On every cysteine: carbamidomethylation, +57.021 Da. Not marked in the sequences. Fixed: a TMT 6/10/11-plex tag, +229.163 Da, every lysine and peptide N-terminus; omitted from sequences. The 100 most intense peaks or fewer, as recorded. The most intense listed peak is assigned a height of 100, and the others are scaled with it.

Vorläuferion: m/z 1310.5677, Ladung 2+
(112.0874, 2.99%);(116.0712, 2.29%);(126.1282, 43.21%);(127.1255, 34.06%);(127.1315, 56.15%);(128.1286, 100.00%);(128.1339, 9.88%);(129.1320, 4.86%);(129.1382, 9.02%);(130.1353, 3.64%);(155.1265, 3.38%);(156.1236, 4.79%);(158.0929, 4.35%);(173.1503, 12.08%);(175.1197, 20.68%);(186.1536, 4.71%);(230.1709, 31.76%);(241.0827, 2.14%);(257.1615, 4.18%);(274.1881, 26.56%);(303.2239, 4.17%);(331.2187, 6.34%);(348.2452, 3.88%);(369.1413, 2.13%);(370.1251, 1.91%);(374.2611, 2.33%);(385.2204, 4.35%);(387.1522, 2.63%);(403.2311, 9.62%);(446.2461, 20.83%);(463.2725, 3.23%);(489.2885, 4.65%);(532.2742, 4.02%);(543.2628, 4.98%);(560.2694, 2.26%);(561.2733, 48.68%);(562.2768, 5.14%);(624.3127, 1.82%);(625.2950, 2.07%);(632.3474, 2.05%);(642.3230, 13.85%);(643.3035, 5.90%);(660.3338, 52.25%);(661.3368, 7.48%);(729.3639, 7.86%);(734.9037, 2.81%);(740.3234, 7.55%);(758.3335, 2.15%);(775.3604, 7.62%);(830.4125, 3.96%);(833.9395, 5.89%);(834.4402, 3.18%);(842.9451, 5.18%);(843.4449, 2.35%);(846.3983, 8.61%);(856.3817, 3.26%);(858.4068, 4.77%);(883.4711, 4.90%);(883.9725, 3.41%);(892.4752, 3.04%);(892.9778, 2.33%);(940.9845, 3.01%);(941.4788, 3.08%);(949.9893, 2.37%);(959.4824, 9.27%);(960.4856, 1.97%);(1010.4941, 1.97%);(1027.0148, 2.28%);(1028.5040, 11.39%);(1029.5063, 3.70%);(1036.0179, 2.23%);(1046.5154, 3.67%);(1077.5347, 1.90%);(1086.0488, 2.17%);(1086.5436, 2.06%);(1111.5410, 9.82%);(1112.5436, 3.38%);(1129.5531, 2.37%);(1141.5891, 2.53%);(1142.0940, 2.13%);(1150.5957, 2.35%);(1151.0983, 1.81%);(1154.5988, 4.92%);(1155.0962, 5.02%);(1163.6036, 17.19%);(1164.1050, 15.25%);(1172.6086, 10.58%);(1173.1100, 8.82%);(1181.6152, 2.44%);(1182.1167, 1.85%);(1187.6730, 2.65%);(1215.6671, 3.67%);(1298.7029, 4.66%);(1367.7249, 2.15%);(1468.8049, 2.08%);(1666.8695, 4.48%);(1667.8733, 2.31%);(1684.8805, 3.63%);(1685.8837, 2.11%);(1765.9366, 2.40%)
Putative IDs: {"TDDVS[Phospho]EKT[Phospho]S[Phospho]LADQEEVR": "99%"}
PTMs: phosphorylation on S5, phosphorylation on T8 and phosphorylation on S9; Calculated monoisotopic mass: 2619.1161 Da; Protein match: Phospholipid-transporting ATPase IA (Atp8a1, P70704); Position in protein: 21-37; Species: Mus musculus
Peak assignments: 175.1197 y1+; 274.1881 y2+; 403.2311 y3+; 532.2742 y4+; 775.3604 y6+; 846.3983 y7+; 959.4824 y8+; 331.2187 b1+; 446.2461 b2+; 561.2733 b3+; 158.0929 y1-NH3+; 257.1615 y2-NH3+; 385.2204 y3-H2O+; 643.3035 y5-NH3+; 758.3335 y6-NH3+; 1028.5040 y9-H3PO4+; 543.2628 b3-H2O+; 729.3639 b5-H3PO4+; 858.4068 b6-H3PO4+; 1215.6671 b7-H3PO4+; 303.2239 a1+; 369.1413 internal QEE-H2O; 387.1522 internal QEE; 112.0874 immonium R-NH3; 230.1709 cleaved tag; 126.1282 tag reporter; 127.1255 tag reporter; 127.1315 tag reporter; 128.1286 tag reporter; 128.1339 tag reporter; 129.1320 tag reporter; 129.1382 tag reporter; 130.1353 tag reporter; 562.2768 b3+ iso1; 960.4856 y8+ iso1; 1029.5063 y9-H3PO4+ iso1

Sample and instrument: Species sampled: Mus musculus. Sample conditions: strain: C57BL/6J; material: pancreatic islets.